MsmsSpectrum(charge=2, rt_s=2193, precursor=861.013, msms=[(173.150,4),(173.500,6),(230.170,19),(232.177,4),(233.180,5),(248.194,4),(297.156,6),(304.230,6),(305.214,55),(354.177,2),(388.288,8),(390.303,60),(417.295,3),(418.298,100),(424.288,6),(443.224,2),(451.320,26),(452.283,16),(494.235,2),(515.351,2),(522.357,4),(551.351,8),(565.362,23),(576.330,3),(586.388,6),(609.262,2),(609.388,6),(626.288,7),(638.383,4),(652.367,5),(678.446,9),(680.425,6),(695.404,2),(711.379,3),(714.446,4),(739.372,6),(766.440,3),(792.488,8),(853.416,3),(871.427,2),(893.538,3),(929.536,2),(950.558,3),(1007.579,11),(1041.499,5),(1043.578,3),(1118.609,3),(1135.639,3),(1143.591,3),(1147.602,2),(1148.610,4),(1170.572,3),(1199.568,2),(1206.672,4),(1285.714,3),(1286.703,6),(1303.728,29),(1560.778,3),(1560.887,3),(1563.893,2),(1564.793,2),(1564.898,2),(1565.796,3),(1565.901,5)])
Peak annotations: {"b1": 418.298, "a1": 390.303, "whole tag": 305.214, "y10": 1303.728, "y1": 451.320, "y2": 565.362, "y7": 1007.579, "y3": 678.446, "y4": 792.488, "y10-NH3": 1286.703, "b3": 586.388, "PAQ internal": 297.156, "y10++": 652.367, "b4": 714.446, "y9": 1206.672, "y8-NH3": 1118.609, "b8": 1043.578, "y6": 950.558, "y10-H2O": 1285.714, "y8": 1135.639, "y5": 893.538, "b7": 929.536, "b2": 515.351, "TNIN internal": 443.224, "PAQG internal": 354.177}
Putative peptide: (+304.21)-IPAQGGTNINK(+304.21) (secure)
Molecular formula: C63[13C]14H131N17[15N]4O22
Calculated monoisotopic mass: 1720.0129 Da
Cleavages seen: 10 of 10
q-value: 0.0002
Protein: Inter alpha-trypsin inhibitor, heavy chain 4 (Itih4, F7EYF5)
Protein positions: 344-354
Neutral mass: 1720.011 Da

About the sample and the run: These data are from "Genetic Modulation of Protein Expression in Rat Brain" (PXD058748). Organism: Rattus norvegicus. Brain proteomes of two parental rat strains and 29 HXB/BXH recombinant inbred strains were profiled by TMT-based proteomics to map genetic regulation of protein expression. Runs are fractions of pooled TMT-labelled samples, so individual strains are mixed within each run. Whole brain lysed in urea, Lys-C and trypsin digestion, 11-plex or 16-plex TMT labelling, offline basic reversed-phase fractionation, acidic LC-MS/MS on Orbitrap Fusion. The sample: material: whole brain. The protein sample was treated with trypsin for digestion. Acquired on Orbitrap Fusion with HCD.